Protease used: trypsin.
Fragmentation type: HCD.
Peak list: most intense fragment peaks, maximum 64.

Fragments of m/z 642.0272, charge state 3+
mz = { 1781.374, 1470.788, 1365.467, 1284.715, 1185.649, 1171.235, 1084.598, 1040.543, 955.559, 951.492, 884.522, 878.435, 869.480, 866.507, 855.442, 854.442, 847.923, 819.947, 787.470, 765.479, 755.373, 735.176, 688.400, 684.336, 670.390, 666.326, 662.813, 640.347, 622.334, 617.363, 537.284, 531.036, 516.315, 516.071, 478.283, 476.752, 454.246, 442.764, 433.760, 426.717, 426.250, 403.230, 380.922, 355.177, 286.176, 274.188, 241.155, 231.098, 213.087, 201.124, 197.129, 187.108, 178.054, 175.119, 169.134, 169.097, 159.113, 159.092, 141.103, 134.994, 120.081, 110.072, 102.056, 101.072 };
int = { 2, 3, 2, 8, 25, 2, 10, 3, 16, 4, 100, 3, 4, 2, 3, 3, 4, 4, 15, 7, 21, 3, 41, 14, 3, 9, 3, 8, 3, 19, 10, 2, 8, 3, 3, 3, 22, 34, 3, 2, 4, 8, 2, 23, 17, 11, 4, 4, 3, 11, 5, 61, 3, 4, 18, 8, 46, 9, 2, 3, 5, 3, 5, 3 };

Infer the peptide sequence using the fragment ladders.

From precursor m/z 642.0272 and charge 3+, the neutral mass comes to 1923.060 Da.

y series, reading in from the C-terminus, initial value water plus a proton (19.018):
y1 175.119: +156.101 = R
y2 274.188: +99.069 = V
y3 403.230: +129.042 = E
y4 516.315: +113.085 = L/I
y5 617.363: +101.048 = T
y6 688.400: +71.037 = A
y7 787.470: +99.070 = V
y8 884.522: +97.052 = P
y9 955.559: +71.037 = A
y10 1084.598: +129.039 = E
y11 1185.649: +101.051 = T
y12 1284.715: +99.066 = V
y13 1470.788: +186.073 = W
From: last y ion; to: whole peptide (MH+); difference: 453.28 = a gap, not read here

b ions read from the N-terminal end; the starting point is a proton (1.007):
b2 187.108: +186.101 = a gap (could be S + V, in either order)
b3 286.176: +99.068 = V
b(n) 640.347: +354.171 = a gap, not read here
b(n) 1040.543: +400.196 = a gap, not read here

The complement of y 1470.788 lies 168.11 from b 286.176: a gap, not read here

These steps get as far as [186.101]V[168.11]WVTEAPVATLEVR, leaving the gaps open. Any L could be I.

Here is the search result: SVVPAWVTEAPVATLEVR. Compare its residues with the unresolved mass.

186.101: SV, 186.100 by calculation
168.11: PA, 168.090 by calculation
The peptide's calculated mass is 1923.047 Da.

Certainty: secure, 99%
Peak annotations:
* 884.522 = y(8)
* 187.108 = b(2)
* 159.113 = a(2)
* 688.400 = y(6)
* 442.764 = y(8)(2+)
* 1185.649 = y(11)
* 355.177 = int. PAW
* 454.246 = int. VPAW
* 617.363 = y(5)
* 169.134 = int. VP-CO
* 286.176 = b(3)
* 955.559 = y(9)
* 787.470 = y(7)
* 684.336 = int. PAWVTE
* 201.124 = int. VT
* 274.188 = y(2)
* 1084.598 = y(10)
* 159.092 = imm(W)
* 1284.715 = y(12)
* 516.315 = y(4)
* 169.097 = b(2)-H2O
* 640.347 = b(6)
* 403.230 = y(3)
* 102.056 = imm(E)
* 197.129 = int. VP
* 819.947 = y(15)(2+)
* 869.480 = y(16)(2+)
* 175.119 = y(1)
* 951.492 = b(9)-H2O
* 231.098 = int. TE
* 478.283 = y(9)(2+)
* 670.390 = y(6)-H2O
* 213.087 = int. TE-H2O
* 433.760 = y(8)-H2O(2+)
* 622.334 = b(6)-H2O
* 1040.543 = b(10)
* 1470.788 = y(13)
* 866.507 = y(8)-H2O